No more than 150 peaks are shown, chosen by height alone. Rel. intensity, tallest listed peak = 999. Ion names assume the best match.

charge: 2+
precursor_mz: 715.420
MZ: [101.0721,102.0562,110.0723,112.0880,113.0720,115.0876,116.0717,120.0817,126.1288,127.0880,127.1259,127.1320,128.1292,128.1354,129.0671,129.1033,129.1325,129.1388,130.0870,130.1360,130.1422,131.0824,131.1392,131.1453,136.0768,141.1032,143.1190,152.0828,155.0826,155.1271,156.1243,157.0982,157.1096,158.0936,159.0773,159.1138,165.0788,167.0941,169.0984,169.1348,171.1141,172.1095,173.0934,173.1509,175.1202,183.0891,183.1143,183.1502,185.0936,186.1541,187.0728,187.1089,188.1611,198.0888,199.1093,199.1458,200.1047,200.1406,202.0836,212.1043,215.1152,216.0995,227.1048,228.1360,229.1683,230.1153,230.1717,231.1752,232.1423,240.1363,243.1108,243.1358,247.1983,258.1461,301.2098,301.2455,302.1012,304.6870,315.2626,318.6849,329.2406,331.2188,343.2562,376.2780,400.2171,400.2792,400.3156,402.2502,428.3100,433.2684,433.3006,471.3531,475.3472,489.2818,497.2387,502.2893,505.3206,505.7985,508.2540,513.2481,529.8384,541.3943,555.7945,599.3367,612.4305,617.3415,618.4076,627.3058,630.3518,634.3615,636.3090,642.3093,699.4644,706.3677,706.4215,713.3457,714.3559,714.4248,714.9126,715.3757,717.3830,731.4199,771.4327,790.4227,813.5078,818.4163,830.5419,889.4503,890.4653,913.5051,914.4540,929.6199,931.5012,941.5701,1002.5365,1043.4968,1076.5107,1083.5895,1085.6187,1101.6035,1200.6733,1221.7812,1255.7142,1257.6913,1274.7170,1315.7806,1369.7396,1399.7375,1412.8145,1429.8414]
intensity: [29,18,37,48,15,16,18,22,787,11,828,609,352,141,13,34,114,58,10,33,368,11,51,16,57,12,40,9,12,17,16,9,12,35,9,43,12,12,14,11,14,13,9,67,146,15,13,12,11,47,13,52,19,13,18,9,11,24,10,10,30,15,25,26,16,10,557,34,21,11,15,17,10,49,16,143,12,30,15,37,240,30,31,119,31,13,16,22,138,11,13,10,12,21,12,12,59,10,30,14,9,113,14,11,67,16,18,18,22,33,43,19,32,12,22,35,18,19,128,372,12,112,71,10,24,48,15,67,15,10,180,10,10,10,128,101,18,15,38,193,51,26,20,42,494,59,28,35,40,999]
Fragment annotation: 101.07 Imm-Q, 112.09 Imm-R-NH3, 126.13 tag reporter, 127.13 tag reporter, 127.13 tag reporter, 128.13 tag reporter, 128.14 tag reporter, 129.13 tag reporter, 129.14 tag reporter, 130.14 tag reporter, 130.14 tag reporter, 131.14 tag reporter, 131.15 tag reporter, 157.11 y1-H2O, 158.09 y1-NH3, 175.12 y1, 215.12 y2-NH3, 228.14 internal-GIG, 230.17 intact tag, 231.18 intact tag M+1, 232.14 y2, 240.14 internal-SGI-H2O, 258.15 internal-SGI, 301.25 a1, 329.24 b1, 400.32 a2, 402.25 y4, 428.31 b2, 489.28 y5, 541.39 b3, 599.34 y6-H2O, 612.43 b4, 617.34 y6, 699.46 b5, 706.42 p-H2O 2+, 813.51 b6, 818.42 y8, 889.45 y9, 941.57 b7, 1002.54 y10, 1083.59 y11-H2O, 1085.62 b9, 1101.60 y11, 1255.71 b11, 1429.84 p
Candidate: [TMT6plex]-VVLASNQSGIGR
P(correct): 0.50
Could also be: [TMT6plex]-VVIASNQSGIGR (0.50)
I/L variants: identical fragment masses.
Observed mass: 1428.825 Da

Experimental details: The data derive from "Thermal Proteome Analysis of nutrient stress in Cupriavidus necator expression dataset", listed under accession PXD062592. The analysed material came from Cupriavidus necator H16. The study examines how Cupriavidus necator H16 responds to nitrogen limitation, which induces PHA bioplastic production. Cells were grown 48 h in minimal gluconate medium with full or limited ammonium. They were compared by expression proteomics and by TMT-labelled thermal proteome profiling of intact cells across a heat gradient. Sample conditions: strain: H16; material: cells. Cleavage enzyme: trypsin. Which instrument? Q Exactive. Fragments with a clear isotope pattern were recalculated as singly charged ions.